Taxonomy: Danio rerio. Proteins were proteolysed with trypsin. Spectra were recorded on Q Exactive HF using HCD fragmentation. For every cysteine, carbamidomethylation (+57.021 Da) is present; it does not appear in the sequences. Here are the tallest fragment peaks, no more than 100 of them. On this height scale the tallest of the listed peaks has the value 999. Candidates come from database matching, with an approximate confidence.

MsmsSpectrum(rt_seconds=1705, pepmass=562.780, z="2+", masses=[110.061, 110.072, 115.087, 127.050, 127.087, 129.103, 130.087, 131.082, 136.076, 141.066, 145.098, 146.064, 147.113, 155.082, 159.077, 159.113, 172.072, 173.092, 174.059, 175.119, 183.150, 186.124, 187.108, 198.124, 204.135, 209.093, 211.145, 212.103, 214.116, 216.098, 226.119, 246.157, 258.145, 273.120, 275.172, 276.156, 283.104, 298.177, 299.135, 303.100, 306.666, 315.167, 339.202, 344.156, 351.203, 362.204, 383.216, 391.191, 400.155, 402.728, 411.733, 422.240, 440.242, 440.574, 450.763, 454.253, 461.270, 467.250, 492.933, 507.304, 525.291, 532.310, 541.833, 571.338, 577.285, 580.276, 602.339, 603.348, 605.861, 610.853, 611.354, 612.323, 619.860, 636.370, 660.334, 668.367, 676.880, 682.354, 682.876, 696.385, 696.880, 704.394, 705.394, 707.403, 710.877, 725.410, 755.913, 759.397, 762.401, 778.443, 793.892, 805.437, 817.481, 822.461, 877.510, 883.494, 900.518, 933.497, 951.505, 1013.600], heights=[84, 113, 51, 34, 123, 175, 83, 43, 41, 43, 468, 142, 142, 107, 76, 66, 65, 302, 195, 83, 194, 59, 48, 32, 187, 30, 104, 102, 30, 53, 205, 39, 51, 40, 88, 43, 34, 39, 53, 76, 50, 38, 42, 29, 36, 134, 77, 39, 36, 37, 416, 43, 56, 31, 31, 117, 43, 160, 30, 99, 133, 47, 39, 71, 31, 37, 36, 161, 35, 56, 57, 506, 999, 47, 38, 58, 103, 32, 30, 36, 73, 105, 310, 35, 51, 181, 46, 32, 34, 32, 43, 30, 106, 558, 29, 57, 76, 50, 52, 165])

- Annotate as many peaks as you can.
  y1 +R (175.119), y2 +A (246.157), y3 +H (383.216), y4 +A (454.253), y5 +A (525.291), y6 +S (612.323), y6++ (306.666), y7 +L (725.410), y8 +P (822.461), y8++ (411.733), y9 +E (951.505), b1 +[+42.0106]-M (174.059), b2 +E (303.100), b3 +P (400.155), y7-H2O (707.403), y8-NH3 (805.437), y8-H2O++ (402.728), y9-H2O (933.497), y9-H2O++ (467.250), a1 (146.064), int(PLS) (298.177), immonium H (110.072)

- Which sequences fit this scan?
  [+42.0106]-MEPLSAAHAR - secure, 99%

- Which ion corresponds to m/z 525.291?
  The signal at m/z 525.291 corresponds to y5, namely the last 5 residues (AAHAR), charge 1+.

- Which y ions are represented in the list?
  y1, y2, y3, y4, y5, y6, y7, y8 and y9.

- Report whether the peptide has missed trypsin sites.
  No missed sites.